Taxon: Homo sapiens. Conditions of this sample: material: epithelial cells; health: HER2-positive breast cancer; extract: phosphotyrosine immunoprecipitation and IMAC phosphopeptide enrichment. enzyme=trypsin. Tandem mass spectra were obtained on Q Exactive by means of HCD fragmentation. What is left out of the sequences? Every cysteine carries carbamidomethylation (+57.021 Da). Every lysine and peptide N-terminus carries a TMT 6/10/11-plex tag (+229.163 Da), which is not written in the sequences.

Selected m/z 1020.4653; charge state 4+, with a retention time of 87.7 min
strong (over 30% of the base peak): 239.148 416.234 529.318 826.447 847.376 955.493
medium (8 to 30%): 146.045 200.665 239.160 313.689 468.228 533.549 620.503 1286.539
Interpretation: no peptide assigned
Measured neutral mass: 4077.832 Da